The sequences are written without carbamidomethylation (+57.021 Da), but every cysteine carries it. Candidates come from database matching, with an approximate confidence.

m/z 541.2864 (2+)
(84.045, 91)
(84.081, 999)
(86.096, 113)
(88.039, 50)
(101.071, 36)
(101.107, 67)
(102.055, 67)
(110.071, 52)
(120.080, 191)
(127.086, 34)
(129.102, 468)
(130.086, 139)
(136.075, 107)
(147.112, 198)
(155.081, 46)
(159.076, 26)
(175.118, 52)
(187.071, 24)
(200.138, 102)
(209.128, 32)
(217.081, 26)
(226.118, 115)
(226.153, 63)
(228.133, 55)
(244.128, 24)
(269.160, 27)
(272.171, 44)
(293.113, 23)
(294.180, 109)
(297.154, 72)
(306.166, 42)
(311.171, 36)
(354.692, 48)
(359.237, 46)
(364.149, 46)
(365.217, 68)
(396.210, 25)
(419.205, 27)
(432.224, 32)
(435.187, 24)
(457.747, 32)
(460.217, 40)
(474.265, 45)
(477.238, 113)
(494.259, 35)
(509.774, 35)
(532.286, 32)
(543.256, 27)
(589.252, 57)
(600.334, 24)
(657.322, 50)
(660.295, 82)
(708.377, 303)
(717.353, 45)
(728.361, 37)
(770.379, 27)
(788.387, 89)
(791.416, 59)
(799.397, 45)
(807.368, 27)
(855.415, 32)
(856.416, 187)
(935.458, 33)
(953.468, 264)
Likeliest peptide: KPGAAYEAFK
Probability correct: 99%
Could also be: none close
PTMs: none
Chemical formula: C51H76N12O14
Share of listed intensity explained: 69%
Neutral mass: 1080.558 Da
Residues the ladder does not order: none
Annotation: {"imm. E-H2O": 84.045, "imm. K-NH3": 84.081, "a1": 101.107, "imm. E": 102.055, "imm. F": 120.080, "y1-H2O": 129.102, "y1-NH3": 130.086, "imm. Y": 136.075, "y1": 147.112, "b2-NH3": 209.128, "int PGA": 226.118, "b2": 226.153, "y2": 294.180, "int PGAA": 297.154, "int AYE": 364.149, "y3": 365.217, "int AAYE": 435.187, "int PGAAY": 460.217, "y9(2+)": 477.238, "y4": 494.259, "precursor-H2O(2+)": 532.286, "y5": 657.322, "b7": 717.353, "y6": 728.361, "b8-H2O": 770.379, "b8": 788.387, "y7": 799.397, "y8": 856.416, "b9": 935.458, "y9": 953.468}

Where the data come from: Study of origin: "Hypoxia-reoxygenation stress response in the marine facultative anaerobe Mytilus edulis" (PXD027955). This one is from Mytilus edulis. Conditions of this sample: material: digestive gland mitochondria; extract: phosphoprotein enrichment; treatment: hypoxia-reoxygenation (10 min anoxia, 15 min reoxygenation). enzyme=trypsin. Mass spectrometer used: Q Exactive.